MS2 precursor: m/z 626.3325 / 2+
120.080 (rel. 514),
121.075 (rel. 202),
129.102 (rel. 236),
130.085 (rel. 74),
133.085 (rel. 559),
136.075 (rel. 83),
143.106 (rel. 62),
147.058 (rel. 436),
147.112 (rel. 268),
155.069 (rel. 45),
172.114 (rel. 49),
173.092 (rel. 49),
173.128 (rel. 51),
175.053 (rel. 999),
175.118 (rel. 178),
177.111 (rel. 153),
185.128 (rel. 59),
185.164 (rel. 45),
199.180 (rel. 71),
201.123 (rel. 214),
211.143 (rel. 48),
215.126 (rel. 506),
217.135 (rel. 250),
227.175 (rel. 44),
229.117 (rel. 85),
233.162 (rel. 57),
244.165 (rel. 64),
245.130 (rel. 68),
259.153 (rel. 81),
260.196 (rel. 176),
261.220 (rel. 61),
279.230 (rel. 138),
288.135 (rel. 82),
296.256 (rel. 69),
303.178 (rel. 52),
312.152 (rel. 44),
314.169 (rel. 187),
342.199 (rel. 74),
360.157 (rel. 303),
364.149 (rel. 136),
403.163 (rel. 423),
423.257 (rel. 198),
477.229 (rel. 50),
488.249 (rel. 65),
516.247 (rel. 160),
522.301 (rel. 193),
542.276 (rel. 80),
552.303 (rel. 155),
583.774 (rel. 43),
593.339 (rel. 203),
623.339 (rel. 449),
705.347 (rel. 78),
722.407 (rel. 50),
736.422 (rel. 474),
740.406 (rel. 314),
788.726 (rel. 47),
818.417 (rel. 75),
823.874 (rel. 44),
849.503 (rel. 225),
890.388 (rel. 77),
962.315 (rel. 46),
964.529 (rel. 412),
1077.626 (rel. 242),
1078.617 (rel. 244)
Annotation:
175.05	b1
736.42	y6
623.34	y5
147.06	a1
403.16	b3
964.53	y8
147.11	y1
1077.63	y9
129.10	y1-H2O
849.50	y7
201.12	int LD-CO
423.26	y3
314.17	int LAE
260.20	y2
516.25	b4
552.30	y4
364.15	int AEY
229.12	int LD
136.08	Y immonium
288.14	b2
130.09	y1-NH3
342.20	int LDI
199.18	int IL-CO
488.25	a4
185.13	int LA
477.23	int LAEY
227.18	int IL
Peptide candidates:
1. (carb)-MLDILAEYLK (very high)
Formula: C57H94N12O17S
Mass error: -6.1 ppm
Species: Homo sapiens

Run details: Material from Homo sapiens was analysed. Experimental condition: run type: fraction series; strain: HEK293; material: cells; dose: 1 mg peptide; fraction: 01. Protein digestion was performed with trypsin. For these spectra the fragmentation method was HCD.